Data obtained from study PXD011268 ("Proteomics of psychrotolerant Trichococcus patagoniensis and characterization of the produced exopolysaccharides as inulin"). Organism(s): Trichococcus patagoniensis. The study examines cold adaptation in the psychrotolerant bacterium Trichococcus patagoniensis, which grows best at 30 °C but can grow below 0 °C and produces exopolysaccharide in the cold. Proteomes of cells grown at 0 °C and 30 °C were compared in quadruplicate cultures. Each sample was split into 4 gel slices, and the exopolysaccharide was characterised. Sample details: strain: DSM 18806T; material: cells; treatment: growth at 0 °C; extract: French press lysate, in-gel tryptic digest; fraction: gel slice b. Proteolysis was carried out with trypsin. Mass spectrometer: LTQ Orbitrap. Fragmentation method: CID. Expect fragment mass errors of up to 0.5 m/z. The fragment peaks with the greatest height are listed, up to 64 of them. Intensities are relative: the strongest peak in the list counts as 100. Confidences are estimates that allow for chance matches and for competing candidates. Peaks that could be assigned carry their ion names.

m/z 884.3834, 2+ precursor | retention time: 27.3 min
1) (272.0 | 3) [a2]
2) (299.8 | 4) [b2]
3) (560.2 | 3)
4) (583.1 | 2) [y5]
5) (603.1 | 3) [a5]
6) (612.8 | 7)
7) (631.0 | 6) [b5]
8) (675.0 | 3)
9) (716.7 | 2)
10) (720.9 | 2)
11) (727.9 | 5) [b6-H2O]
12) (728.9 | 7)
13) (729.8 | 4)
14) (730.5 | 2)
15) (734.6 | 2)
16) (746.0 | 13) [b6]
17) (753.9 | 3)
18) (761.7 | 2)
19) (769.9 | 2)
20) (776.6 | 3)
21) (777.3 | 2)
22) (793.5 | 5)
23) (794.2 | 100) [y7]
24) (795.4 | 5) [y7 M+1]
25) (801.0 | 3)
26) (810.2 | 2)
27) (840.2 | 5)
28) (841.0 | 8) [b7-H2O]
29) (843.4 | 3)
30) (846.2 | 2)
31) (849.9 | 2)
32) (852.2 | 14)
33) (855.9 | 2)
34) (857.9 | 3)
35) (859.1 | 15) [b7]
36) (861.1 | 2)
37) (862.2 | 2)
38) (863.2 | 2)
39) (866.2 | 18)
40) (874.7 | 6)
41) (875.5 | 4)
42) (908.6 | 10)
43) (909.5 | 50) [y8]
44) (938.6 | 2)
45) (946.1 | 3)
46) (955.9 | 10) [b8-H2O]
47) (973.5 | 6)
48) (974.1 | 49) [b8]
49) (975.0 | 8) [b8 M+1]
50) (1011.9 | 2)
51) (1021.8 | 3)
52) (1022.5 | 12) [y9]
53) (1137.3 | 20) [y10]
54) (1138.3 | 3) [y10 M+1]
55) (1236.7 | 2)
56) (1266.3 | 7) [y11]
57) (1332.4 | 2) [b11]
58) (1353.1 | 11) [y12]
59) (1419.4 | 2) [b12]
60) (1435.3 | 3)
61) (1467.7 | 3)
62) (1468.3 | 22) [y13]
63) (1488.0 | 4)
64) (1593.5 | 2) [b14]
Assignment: WIDSEDLDPNM[Oxidation]SSSR, 99%
Mods: oxidation on M11
Formula: C72H110N20O30S
Monoisotopic mass: 1766.7417 Da
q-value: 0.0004
Protein: Peptide chain release factor 3 (prfC, A0A2T5IQZ9)
Organism: Trichococcus patagoniensis
Order not fixed by the main ion series: W1-I2, P9-N10